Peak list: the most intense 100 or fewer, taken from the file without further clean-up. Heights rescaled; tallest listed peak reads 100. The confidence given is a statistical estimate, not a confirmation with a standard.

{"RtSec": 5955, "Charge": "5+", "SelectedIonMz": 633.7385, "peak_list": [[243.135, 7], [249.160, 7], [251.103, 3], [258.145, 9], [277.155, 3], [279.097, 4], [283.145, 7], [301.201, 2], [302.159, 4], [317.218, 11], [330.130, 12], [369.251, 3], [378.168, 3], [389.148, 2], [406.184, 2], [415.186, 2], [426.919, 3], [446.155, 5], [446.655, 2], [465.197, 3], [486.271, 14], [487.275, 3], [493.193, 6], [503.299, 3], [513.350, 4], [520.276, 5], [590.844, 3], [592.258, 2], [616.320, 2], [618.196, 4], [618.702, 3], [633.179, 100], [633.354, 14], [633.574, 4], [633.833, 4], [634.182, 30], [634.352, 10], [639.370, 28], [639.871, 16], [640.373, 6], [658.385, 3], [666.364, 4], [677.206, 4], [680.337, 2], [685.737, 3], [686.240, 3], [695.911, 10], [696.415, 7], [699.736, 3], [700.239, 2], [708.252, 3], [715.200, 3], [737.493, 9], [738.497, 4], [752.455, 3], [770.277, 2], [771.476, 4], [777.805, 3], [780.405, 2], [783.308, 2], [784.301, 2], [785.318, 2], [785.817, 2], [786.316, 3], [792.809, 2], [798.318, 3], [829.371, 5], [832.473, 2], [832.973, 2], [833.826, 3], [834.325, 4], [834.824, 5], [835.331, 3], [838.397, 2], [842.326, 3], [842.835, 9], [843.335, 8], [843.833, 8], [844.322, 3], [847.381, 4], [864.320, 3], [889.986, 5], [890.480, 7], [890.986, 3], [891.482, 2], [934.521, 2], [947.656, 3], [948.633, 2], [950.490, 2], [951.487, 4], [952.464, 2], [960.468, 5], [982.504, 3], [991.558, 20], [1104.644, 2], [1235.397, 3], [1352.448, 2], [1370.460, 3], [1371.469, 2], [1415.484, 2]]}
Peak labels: no assignments
Top candidate: unassigned
Neutral mass: 3163.656 Da

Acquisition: Species: Mus musculus. Proteins were subjected to digestion with trypsin. Note that fragmentation was by HCD.